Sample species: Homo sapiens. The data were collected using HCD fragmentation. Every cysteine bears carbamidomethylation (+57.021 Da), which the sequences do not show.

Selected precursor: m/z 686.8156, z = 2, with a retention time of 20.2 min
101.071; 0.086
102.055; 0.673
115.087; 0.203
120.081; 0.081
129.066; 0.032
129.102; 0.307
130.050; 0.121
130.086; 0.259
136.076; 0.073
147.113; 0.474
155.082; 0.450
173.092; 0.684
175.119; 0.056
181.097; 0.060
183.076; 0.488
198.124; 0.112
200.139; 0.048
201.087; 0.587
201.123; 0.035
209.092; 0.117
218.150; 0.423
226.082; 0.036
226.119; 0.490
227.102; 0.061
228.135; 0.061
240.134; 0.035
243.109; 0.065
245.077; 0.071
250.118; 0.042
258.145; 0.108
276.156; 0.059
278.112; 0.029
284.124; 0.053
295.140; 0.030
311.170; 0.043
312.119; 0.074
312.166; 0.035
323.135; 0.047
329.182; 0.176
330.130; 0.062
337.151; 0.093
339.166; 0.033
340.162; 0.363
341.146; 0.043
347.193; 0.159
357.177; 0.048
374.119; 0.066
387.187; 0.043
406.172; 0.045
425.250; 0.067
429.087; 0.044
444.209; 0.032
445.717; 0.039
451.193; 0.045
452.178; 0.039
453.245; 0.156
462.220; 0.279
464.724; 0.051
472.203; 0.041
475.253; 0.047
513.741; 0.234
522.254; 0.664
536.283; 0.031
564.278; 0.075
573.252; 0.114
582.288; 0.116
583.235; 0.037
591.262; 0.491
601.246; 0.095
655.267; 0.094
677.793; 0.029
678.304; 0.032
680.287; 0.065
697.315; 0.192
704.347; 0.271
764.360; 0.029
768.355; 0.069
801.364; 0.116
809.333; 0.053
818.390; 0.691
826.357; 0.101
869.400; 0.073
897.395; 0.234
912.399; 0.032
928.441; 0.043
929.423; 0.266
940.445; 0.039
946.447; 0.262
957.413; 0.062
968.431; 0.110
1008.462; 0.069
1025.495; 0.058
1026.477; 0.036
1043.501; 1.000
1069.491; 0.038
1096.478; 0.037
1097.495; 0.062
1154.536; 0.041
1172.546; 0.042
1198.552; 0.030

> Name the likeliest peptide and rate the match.
EAEPQNIEDEAK (prob. 0.99)

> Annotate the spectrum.
147.113 (y(1)) | 218.150 (y(2)) | 347.193 (y(3)) | 462.220 (y(4)) | 591.262 (y(5)) | 704.347 (y(6)) | 818.390 (y(7)) | 946.447 (y(8)) | 1043.501 (y(9)) | 522.254 (y(9)++) | 1172.546 (y(10)) | 201.087 (b(2)) | 330.130 (b(3)) | 129.102 (y(1)-H2O) | 130.086 (y(1)-NH3) | 200.139 (y(2)-H2O) | 201.123 (y(2)-NH3) | 329.182 (y(3)-H2O) | 444.209 (y(4)-H2O) | 573.252 (y(5)-H2O) | 801.364 (y(7)-NH3) | 928.441 (y(8)-H2O) | 929.423 (y(8)-NH3) | 464.724 (y(8)-H2O++) | 1025.495 (y(9)-H2O) | 1026.477 (y(9)-NH3) | 513.741 (y(9)-NH3++) | 1154.536 (y(10)-H2O) | 183.076 (b(2)-H2O) | 312.119 (b(3)-H2O) | 764.360 (b(7)-H2O) | 102.055 (a(1)) | 173.092 (a(2)) | 678.304 (precursor-NH3++) | 198.124 (int PQ-CO) | 209.092 (int EP-H2O) | 226.119 (int PQ) | 227.102 (int EP) | 228.135 (int NI) | 243.109 (int QN) | 245.077 (int ED) | 339.166 (int NIE-H2O) | 340.162 (int PQN) | 357.177 (int NIE) | 374.119 (int EDE) | 453.245 (int PQNI) | 472.203 (int NIED) | 582.288 (int PQNIE) | 697.315 (int PQNIED) | 101.071 (imm. Q)

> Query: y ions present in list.
y1, y2, y3, y4, y5, y6, y7, y8, y9 and y10.

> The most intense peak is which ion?
The peak at m/z 1043.501 is y(9): the last 9 residues (PQNIEDEAK), charge 1+.